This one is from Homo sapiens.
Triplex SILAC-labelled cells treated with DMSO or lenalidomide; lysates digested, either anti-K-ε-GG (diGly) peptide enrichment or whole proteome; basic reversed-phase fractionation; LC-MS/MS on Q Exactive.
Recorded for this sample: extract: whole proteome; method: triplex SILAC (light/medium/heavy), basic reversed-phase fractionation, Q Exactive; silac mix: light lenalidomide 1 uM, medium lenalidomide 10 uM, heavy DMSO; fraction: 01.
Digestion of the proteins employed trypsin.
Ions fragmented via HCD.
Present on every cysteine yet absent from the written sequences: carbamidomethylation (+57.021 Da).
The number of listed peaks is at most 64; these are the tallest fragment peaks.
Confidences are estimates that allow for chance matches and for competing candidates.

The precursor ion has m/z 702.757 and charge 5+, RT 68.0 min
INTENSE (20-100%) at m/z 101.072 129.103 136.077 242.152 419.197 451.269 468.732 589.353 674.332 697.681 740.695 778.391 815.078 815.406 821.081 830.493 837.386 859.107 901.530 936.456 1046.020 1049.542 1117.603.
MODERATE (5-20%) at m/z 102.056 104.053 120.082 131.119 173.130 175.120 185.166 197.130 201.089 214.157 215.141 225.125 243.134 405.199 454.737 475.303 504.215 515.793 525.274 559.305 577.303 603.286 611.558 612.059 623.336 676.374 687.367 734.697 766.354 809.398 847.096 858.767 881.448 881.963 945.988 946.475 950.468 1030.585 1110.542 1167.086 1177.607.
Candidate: MEKDVYAVLQLEAEEKEMQQSEAQINTAKR (0.99)
PTMs: none; Elemental formula: C148H245N41O53S2; Theoretical neutral mass: 3508.7178 Da; Explained intensity: 77%; Bond coverage: 20 of 29; Protein's organism: Homo sapiens
Matched peaks:
m/z 175.120: y1
m/z 475.303: y4
m/z 589.353: y5
m/z 830.493: y7
m/z 901.530: y8
m/z 451.269: y8^2+
m/z 1030.585: y9
m/z 515.793: y9^2+
m/z 1117.603: y10
m/z 559.305: y10^2+
m/z 623.336: y11^2+
m/z 687.367: y12^2+
m/z 881.448: y15^2+
m/z 945.988: y16^2+
m/z 1046.020: y18^2+
m/z 697.681: y18^3+
m/z 1110.542: y19^2+
m/z 740.695: y19^3+
m/z 1167.086: y20^2+
m/z 778.391: y20^3+
m/z 821.081: y21^3+
m/z 858.767: y22^3+
m/z 504.215: b4
m/z 603.286: b5
m/z 766.354: b6
m/z 837.386: b7
m/z 419.197: b7^2+
m/z 936.456: b8
m/z 468.732: b8^2+
m/z 1049.542: b9
m/z 525.274: b9^2+
m/z 1177.607: b10
m/z 809.398: a7
m/z 201.089: int(EA)
m/z 214.157: int(LQ-CO)
m/z 215.141: int(LE-CO)
m/z 225.125: int(LE-H2O)
m/z 242.152: int(LQ)
m/z 243.134: int(LE)
m/z 101.072: immonium Q
m/z 102.056: immonium E
m/z 104.053: immonium M
m/z 136.077: immonium Y
m/z 859.107: y22^3+ iso1